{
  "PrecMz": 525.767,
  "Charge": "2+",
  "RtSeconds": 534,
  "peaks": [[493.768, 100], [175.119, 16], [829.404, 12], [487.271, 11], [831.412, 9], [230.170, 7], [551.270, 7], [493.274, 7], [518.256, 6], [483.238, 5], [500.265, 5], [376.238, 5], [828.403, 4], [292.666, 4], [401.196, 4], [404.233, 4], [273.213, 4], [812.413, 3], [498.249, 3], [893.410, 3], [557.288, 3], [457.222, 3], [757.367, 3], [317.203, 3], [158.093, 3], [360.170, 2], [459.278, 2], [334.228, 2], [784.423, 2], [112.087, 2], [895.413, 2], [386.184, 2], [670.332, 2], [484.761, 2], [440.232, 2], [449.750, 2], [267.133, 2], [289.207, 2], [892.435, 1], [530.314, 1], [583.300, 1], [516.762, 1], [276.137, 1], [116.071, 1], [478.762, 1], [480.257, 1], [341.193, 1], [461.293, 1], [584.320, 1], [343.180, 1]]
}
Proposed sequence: [TMT6plex]-SSM[Oxidation]PPMR (fairly confident, 90%)
Mods: a TMT 6/10/11-plex tag on the N-terminus and oxidation on M3; Calculated mass: 1049.5201 Da; Matched intensity: 66%; Bond coverage: 4 of 6; Organism: Gallus gallus; Observed mass: 1049.519 Da; Stretches of unproven order: P4-M6
Matched peaks:
112.087 → Imm-R-NH3
158.093 → y1-NH3
175.119 → y1
230.170 → intact tag
289.207 → a1
317.203 → b1
376.238 → a2
386.184 → y3-NH3
404.233 → b2
483.238 → y4-NH3
487.271 → b3-CH4SO
493.768 → parent-CH4SO²⁺
500.265 → y4
516.762 → parent-H2O²⁺
551.270 → b3
583.300 → y5-CH4SO
584.320 → b4-CH4SO
670.332 → y6-CH4SO
812.413 → b6-CH4SO

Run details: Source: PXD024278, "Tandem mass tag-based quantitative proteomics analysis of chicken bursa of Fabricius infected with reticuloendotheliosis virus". Source organism: Gallus gallus. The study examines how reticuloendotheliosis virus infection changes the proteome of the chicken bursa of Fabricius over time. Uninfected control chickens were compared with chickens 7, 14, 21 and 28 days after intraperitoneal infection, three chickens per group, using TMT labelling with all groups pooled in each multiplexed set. The sample: strain: specific-pathogen-free chicken; material: bursa of Fabricius; fraction: 5. The proteins were cleaved with trypsin. The spectra come from Q Exactive Plus, and fragmentation was by HCD.